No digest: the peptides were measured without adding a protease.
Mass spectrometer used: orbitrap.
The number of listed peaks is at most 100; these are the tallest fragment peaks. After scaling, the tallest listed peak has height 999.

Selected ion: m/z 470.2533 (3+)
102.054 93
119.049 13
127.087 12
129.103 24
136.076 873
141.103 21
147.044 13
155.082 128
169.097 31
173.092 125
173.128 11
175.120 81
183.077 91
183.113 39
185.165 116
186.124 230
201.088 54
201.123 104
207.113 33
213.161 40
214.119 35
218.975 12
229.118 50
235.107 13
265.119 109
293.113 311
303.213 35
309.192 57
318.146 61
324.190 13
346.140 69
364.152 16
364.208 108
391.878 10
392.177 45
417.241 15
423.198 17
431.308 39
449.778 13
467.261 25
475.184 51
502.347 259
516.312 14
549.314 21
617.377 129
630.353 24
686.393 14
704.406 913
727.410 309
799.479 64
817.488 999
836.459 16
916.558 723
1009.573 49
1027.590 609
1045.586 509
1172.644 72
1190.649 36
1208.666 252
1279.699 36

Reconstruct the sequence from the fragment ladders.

A precursor at m/z 470.2533 with charge 3+ means a neutral mass of 1407.738 Da.

y-ion series, C-terminus onward, starting at 19.018 (water plus a proton):
y1 175.120: +156.102 = R
y2 303.213: +128.093 = K
y3 431.308: +128.095 = K
y4 502.347: +71.039 = A
y5 617.377: +115.030 = D
y6 704.406: +87.029 = S
y7 817.488: +113.082 = L/I
y8 916.558: +99.070 = V
y9 1045.586: +129.028 = E
y10 1208.666: +163.080 = Y
y11 1279.699: +71.033 = A
Remaining mass between the last y ion and MH+: 129.05 = E

In the b series, reading runs from the N-terminus and begins at a proton (1.007):
b2 201.088: +200.081 = possibly A + E, or C + P (order not shown)
b3 364.152: +163.064 = Y

The sequence assigned to this spectrum is EAYEVLSDAKKR, and its computed mass is 1407.736 Da. The steps do not tell L from I, so the letters chosen there are not shown by the ladders.

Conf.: 99%
Ion assignments: a1 at 102.054, immonium Y at 136.076, a2 at 173.092, LS-CO internal at 173.128, y1 at 175.120, b2-H2O at 183.077, LS-H2O internal at 183.113, VL-CO internal at 185.165, b2 at 201.088, LS internal at 201.123, AY-CO internal at 207.113, VL internal at 213.161, EV internal at 229.118, AY internal at 235.107, YE-CO internal at 265.119, YE internal at 293.113, y2 at 303.213, y5²⁺ at 309.192, b3-H2O at 346.140, b3 at 364.152, y3 at 431.308, y8-H2O²⁺ at 449.778, b4-H2O at 475.184, y4 at 502.347, y5 at 617.377, y6-H2O at 686.393, y6 at 704.406, y7-H2O at 799.479, y7 at 817.488, y8 at 916.558, y9-H2O at 1027.590, y9 at 1045.586, y10-H2O at 1190.649, y10 at 1208.666, y11 at 1279.699